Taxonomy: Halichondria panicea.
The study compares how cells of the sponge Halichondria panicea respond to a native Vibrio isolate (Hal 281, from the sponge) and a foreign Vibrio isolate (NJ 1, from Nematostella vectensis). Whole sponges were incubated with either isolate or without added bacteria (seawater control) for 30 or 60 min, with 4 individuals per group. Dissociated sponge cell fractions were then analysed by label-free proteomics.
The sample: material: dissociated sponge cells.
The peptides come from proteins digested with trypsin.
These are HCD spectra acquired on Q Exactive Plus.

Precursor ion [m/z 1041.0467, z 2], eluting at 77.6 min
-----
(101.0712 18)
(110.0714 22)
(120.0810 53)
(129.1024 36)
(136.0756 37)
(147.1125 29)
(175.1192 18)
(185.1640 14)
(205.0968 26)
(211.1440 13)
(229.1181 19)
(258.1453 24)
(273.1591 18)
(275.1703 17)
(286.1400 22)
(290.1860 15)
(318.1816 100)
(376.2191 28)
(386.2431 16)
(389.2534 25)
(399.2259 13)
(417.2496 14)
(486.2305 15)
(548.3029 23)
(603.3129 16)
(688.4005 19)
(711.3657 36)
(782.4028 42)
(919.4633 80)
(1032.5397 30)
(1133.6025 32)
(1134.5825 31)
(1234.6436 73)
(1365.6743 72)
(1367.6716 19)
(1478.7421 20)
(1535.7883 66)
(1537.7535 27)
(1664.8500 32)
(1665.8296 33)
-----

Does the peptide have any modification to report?
No, none.

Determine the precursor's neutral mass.
Multiplying (m/z − 1.00728) by 2 gives a neutral mass of 2080.079 Da.

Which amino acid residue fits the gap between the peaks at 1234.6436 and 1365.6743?
The observed gap, 131.0307, agrees with the residue mass of methionine (M), 131.0405.

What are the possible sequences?
FGIVEGLMTTIHAYTATQK
Reliability: 99%
Alternative assignments: n/a

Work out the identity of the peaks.
147.1125 y(1) | 275.1703 y(2) | 376.2191 y(3) | 548.3029 y(5) | 711.3657 y(6) | 782.4028 y(7) | 919.4633 y(8) | 1032.5397 y(9) | 1133.6025 y(10) | 1234.6436 y(11) | 1365.6743 y(12) | 1535.7883 y(14) | 205.0968 b(2) | 318.1816 b(3) | 417.2496 b(4) | 603.3129 b(6) | 129.1024 y(1)-H2O | 258.1453 y(2)-NH3 | 290.1860 a(3) | 389.2534 a(4) | 229.1181 int(VE) | 286.1400 int(VEG) | 399.2259 int(GIVE) | 101.0712 imm(Q) | 110.0714 imm(H) | 120.0810 imm(F) | 136.0756 imm(Y)